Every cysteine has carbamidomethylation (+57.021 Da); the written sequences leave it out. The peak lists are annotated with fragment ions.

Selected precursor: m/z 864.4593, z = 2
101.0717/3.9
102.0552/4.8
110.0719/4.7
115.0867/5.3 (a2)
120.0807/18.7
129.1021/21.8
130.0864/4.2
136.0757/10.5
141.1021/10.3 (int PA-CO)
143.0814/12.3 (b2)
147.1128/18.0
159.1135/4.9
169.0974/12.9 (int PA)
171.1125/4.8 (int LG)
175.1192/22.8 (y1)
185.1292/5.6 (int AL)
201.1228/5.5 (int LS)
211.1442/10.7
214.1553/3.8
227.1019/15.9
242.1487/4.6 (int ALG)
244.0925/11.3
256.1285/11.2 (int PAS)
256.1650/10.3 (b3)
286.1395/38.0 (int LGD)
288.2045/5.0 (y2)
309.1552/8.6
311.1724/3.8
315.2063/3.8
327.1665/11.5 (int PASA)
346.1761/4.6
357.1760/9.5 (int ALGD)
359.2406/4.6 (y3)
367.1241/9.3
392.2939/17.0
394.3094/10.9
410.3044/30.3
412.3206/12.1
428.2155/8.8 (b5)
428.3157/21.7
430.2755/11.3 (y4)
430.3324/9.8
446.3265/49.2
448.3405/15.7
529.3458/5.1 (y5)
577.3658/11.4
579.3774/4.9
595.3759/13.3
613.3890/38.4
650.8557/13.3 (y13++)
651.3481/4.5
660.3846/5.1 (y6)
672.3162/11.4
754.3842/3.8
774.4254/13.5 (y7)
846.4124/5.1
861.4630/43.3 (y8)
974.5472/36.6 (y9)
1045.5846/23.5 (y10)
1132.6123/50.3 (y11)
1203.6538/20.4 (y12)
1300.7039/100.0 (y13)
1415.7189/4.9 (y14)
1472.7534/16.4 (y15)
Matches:
  AALGDPASALSNMVAALR | secure
Elemental formula: C73H126N22O24S | Monoisotopic mass: 1726.9036 Da | Error: +0.3 ppm | Share of listed intensity explained: 55% | Precursor neutral mass: 1726.904 Da | Order not fixed by the main ion series: none

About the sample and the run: Source organism: Homo sapiens. Fragmentation = HCD.